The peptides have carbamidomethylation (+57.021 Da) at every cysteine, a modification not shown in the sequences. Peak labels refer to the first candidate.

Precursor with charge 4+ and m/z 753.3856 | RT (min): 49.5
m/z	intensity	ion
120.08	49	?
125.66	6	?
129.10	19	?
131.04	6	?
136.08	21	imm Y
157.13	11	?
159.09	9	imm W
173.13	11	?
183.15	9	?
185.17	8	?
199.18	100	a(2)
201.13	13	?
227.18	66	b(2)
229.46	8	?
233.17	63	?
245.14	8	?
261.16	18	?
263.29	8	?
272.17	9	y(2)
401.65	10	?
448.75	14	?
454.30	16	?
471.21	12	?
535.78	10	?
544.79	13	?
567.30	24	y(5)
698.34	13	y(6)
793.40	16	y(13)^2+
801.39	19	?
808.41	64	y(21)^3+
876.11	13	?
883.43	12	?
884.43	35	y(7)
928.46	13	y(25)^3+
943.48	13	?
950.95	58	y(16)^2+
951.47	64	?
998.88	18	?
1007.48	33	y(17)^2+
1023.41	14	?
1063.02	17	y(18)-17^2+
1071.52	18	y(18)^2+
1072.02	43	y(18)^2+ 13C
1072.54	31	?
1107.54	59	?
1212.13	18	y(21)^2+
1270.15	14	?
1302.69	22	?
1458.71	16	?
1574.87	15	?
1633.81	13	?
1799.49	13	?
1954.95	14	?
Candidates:
#1 LLASSDPLAQIAEDKPYAELWMGTHPR isolated at M+1 (80%)
#2 LLASSDPLAQ(deam)IAEDKPYAELWMGTHPR (10%)
Either deamidation, or the instrument picked a heavier isotope.
Measured neutral mass: 3009.513 Da (M+1 peak)

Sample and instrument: Biological source: Homo sapiens. Proteins were proteolysed with trypsin. Fragmentation was done with HCD.